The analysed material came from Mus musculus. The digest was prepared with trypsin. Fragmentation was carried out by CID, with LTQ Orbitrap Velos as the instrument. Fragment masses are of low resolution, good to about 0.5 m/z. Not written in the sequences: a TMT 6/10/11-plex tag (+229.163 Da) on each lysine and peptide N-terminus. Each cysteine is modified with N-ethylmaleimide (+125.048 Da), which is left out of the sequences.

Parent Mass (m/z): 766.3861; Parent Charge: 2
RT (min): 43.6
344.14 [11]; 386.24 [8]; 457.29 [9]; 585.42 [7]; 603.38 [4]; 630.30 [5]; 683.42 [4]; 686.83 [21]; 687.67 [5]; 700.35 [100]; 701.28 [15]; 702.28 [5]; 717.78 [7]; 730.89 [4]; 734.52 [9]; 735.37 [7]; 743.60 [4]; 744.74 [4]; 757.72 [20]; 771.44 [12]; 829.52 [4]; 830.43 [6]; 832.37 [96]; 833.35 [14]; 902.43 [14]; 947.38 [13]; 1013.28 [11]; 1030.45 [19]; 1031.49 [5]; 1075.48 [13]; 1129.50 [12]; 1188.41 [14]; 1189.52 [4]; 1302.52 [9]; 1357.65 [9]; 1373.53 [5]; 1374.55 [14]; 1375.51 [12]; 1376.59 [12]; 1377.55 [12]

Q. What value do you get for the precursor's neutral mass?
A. 1530.758 Da, which is the difference m/z − 1.00728 multiplied by 2.

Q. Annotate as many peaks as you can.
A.
* 344.14 = b1
* 457.29 = b2
* 585.42 = b3
* 630.30 = y4
* 683.42 = b4-NH3
* 700.35 = b4
* 701.28 = b4 M+1
* 771.44 = b5
* 832.37 = y6
* 833.35 = y6 M+1
* 902.43 = b6
* 947.38 = y7
* 1030.45 = b7
* 1031.49 = b7 M+1
* 1075.48 = y8
* 1129.50 = b8
* 1188.41 = y9
* 1189.52 = y9 M+1
* 1357.65 = b9

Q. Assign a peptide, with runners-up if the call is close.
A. NLQDAMQVCR
Estimated confidence: firm, 99%

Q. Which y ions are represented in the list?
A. y4, y6, y7, y8 and y9.

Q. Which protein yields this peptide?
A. T-complex protein 1 subunit gamma (Cct3, P80318), residues 390 to 399.